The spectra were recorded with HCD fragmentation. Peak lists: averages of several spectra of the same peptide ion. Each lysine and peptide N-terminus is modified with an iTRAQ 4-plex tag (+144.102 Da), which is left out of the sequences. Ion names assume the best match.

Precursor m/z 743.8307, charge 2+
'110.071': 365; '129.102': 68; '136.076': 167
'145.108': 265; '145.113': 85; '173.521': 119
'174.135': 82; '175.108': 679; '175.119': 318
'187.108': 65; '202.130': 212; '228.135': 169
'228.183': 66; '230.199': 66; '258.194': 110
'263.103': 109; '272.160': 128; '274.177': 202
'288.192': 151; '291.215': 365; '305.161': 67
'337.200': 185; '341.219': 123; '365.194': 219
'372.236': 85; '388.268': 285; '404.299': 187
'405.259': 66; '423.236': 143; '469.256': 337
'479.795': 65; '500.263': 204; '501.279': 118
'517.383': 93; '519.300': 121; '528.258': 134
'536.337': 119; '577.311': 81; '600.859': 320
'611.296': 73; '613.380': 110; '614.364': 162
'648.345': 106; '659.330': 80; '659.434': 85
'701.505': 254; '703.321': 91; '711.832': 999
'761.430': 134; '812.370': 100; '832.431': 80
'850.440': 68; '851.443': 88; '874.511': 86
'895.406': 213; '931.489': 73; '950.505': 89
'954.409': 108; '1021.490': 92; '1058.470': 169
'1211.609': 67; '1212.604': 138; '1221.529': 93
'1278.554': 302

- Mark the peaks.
  * 136.076 = immonium Y
* 145.108 = cleaved tag
* 174.135 = a1
* 175.119 = y1
* 202.130 = b1
* 305.161 = y2-NH3
* 337.200 = a2
* 365.194 = b2
* 469.256 = y3
* 500.263 = a3
* 528.258 = b3
* 611.296 = b4-CH4SO
* 711.832 = prec-CH4SO++
* 812.370 = y6
* 895.406 = y7-CH4SO
* 954.409 = b7-CH4SO
* 1058.470 = y8-CH4SO
* 1221.529 = y9-CH4SO

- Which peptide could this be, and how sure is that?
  {"GYYM(ox)NNDFFR": "firm, 99%"}

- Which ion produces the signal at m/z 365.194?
  The peak at m/z 365.194 is the ion b2, which here means the first 2 residues (GY), charge 1+.

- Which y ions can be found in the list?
  y1, y3 and y6.

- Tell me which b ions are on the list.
  b1, b2 and b3.